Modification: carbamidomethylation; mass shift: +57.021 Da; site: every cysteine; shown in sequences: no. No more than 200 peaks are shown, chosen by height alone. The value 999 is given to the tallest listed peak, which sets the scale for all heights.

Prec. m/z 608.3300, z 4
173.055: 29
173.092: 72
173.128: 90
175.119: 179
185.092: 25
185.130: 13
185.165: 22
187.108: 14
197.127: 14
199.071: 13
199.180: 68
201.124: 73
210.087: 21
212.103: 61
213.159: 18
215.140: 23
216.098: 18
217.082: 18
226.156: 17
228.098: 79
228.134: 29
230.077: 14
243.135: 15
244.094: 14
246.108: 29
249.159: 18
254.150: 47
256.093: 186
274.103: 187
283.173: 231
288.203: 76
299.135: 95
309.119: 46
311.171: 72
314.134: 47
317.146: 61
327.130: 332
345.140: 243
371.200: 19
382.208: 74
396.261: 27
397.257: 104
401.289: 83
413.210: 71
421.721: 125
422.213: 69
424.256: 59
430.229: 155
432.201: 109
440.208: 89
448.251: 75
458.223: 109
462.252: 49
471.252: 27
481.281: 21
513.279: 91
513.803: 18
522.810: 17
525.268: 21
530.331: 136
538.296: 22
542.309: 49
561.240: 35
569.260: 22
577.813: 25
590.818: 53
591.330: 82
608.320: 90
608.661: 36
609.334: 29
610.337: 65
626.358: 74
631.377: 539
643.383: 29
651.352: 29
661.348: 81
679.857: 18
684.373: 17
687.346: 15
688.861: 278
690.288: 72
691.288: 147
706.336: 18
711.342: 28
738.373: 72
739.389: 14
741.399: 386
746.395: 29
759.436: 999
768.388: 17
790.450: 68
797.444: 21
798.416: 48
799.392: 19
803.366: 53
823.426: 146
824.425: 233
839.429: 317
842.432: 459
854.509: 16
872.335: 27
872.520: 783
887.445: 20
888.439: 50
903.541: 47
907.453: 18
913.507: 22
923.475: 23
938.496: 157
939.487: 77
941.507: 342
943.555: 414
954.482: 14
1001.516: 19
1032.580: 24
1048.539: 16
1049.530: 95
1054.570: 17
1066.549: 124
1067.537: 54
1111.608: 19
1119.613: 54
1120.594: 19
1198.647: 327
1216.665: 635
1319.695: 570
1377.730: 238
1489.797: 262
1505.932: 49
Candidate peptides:
1. LRNELDTVLGPGVQVTEPDLHK - about even, 50%
2. LRNEIDTVLGPGVQVTEPDLHK - about even, 50%
I/L variants: identical fragment masses.
Precursor neutral mass: 2429.291 Da
Peak labels, taking the likeliest candidate:
- y12, 1319.695
- b7, 842.432
- b6, 741.399
- b8, 941.507
- y7, 839.429
- y13++, 688.861
- y14, 1489.797
- b7-H2O, 824.425
- y8, 938.496
- b7++, 421.721
- y9, 1066.549
- internal-QVTE, 458.223
- y3, 397.257
- y9-NH3, 1049.530
- b4, 513.279
- y5-H2O, 591.330
- b5, 626.358
- internal-PGVQ, 382.208
- internal-GPGV, 311.171
- y6, 738.373
- b7-NH3++, 413.210
- internal-GPG, 212.103
- b8-H2O++, 462.252
- internal-PGV, 254.150
- y12-H2O++, 651.352
- b8++, 471.252
- b8-H2O, 923.475
- a8, 913.507
- y9-NH3++, 525.268
- b6++, 371.200
- b10, 1111.608
- y13-H2O++, 679.857
- b9, 1054.570
- y9-H2O, 1048.539

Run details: Sample from Arabidopsis thaliana. Conditions of this sample: strain: Col-0; material: root; treatment: biotin 150 µM, 1 h; extract: streptavidin pull-down of biotinylated proteins. Proteins were cut into peptides with trypsin. The spectra were recorded on Q Exactive HF. Fragment m/z values are singly charged equivalents where a charge could be assigned, and as recorded otherwise.